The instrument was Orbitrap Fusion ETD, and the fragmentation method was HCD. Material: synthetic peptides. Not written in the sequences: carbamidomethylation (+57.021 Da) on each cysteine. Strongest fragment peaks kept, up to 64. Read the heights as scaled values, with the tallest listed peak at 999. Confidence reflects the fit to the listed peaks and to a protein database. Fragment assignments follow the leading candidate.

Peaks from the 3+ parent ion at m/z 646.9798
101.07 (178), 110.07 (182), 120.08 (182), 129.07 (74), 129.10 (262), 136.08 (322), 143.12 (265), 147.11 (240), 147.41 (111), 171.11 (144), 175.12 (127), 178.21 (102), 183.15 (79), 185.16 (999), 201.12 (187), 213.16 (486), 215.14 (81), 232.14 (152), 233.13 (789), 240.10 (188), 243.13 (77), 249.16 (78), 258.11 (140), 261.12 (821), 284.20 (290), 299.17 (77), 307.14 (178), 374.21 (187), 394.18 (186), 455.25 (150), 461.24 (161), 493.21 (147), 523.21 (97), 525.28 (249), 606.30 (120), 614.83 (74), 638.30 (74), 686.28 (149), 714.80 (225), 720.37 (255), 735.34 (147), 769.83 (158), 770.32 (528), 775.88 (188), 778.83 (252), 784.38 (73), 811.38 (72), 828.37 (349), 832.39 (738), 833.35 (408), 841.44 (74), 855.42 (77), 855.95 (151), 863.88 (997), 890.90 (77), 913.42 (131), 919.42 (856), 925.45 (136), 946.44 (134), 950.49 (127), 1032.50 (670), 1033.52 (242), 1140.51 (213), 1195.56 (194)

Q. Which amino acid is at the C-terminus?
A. That is lysine (K).

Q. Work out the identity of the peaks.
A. 101.07 imm(Q), 110.07 imm(H), 120.08 imm(F), 129.10 y1-H2O+, 136.08 imm(Y), 143.12 int(VA-CO), 147.11 y1+, 171.11 int(VA), 185.16 a2+, 213.16 b2+, 284.20 b3+, 299.17 int(AVQ), 307.14 y2+, 394.18 y3+, 523.21 y4+, 686.28 y5+, 714.80 y11++, 769.83 y12-H2O++, 770.32 y12-NH3++, 778.83 y12++, 828.37 y13++, 833.35 y6+, 863.88 y14++, 913.42 y15++, 946.44 y7+, 1140.51 y9+

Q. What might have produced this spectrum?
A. LVAVQCQGHIFYESCK
Assignment confidence: confident
Runners-up: none in contention

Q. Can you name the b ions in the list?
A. b2 and b3.

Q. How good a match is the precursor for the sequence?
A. The calculated m/z comes out at 646.9782, for an error of +2.5 ppm.

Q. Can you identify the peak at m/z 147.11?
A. m/z: 147.11 | Ion: y1+ | Description: the last residue (K), charge 1+